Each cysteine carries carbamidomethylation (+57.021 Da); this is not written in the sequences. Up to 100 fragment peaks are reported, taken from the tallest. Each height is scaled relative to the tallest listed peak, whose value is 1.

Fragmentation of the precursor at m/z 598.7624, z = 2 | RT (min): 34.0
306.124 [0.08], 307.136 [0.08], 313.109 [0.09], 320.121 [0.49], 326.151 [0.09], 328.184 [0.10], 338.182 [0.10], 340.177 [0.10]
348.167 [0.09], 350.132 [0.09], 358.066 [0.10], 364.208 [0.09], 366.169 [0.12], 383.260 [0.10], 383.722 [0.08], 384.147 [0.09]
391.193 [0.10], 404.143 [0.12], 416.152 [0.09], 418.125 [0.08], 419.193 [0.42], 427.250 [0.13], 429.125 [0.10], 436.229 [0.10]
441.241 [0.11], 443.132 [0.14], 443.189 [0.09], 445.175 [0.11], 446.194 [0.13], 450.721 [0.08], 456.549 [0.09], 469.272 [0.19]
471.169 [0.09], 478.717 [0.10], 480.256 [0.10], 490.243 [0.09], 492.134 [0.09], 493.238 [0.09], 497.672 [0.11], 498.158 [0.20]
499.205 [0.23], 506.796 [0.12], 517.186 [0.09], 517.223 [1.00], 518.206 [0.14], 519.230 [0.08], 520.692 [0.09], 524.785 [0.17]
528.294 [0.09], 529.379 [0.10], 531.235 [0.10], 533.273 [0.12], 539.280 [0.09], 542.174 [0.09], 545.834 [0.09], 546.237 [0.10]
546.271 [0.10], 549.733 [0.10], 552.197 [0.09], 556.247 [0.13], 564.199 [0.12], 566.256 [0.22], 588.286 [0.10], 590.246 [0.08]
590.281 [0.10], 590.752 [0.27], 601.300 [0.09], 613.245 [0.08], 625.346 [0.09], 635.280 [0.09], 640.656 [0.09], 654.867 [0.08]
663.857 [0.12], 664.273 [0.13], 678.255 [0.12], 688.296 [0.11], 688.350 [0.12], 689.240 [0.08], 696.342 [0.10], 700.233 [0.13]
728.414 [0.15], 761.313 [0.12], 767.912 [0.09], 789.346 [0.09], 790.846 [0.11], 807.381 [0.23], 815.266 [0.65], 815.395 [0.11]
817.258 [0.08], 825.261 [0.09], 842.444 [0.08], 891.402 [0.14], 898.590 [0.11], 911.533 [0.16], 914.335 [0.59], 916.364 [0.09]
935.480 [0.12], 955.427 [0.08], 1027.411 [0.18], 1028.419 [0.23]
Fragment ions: 306.12 is y3, 517.22 is y5, 320.12 is b3, 419.19 is b4, 566.26 is b5, 891.40 is b8, 499.21 is y5-H2O, 613.25 is y6-H2O, 761.31 is y7-NH3, 391.19 is a4, 590.25 is p-NH3(2+)
Interpretation: FGDVFNPNTGE
Assignment confidence: good, 95%
PTMs: none | Monoisotopic mass: 1195.5146 Da | Error: -3.6 ppm | Backbone bonds with an ion: 5 of 10 | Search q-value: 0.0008 | Species: Caulobacter vibrioides | Observed mass: 1195.510 Da

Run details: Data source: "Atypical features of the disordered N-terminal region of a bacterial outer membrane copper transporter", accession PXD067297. The sample analysed here came from Caulobacter vibrioides NA1000. Conditions of this sample: strain: NA1000; medium: PYE. Digestion protease: trypsin. Tandem mass spectra were obtained on timsTOF Pro.